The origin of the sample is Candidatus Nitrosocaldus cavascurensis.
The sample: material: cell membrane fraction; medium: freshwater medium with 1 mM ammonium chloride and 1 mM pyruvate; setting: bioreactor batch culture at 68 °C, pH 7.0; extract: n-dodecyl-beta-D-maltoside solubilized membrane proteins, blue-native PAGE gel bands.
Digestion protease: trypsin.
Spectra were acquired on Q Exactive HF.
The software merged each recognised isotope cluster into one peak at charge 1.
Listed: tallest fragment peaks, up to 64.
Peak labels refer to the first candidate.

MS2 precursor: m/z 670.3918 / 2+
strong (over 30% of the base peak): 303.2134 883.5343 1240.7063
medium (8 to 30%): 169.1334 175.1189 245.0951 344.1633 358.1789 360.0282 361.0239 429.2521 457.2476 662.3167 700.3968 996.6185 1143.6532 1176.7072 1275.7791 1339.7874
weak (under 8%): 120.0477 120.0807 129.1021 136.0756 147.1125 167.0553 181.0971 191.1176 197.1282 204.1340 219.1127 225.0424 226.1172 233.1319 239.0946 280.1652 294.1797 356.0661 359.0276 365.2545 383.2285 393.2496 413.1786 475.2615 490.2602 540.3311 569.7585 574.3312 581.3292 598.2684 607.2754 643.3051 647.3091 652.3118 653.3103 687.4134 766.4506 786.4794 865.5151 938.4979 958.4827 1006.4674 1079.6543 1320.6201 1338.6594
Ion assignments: 175.12: y1 +R, 303.21: y2 +K, 475.26: y4 +GD, 574.33: y5 +V, 687.41: y6 +L, 786.48: y7 +V, 883.53: y8 +P, 996.62: y9 +L, 1143.65: y10 +M[+15.9949], 1240.71: y11 +P, 197.13: b2 +VP, 344.16: b3 +M[+15.9949], 457.25: b4 +L, 766.45: b7 +PVL, 865.52: b8 +V, 1079.65: y10-CH4SO, 1176.71: y11-CH4SO, 280.17: b3-CH4SO, 393.25: b4-CH4SO, 169.13: a2, 429.25: a4, 245.10: int PM[+15.9949], 358.18: int PM[+15.9949]L, 581.33: int PVLVGD
Putative peptide: VPM[+15.9949]LPVLVGDKR
Match probability: 99%
Modified residues: oxidation on M3
Molecular formula: C60H106N16O16S
Monoisotopic mass: 1338.7693 Da
Backbone bonds with an ion: 10 of 11
From protein: Protoheme IX farnesyltransferase (ctaB, A0A2K5APY4)
Taxon: Candidatus Nitrosocaldus
Neutral mass: 1338.769 Da
Order not fixed by the main ion series: G9-D10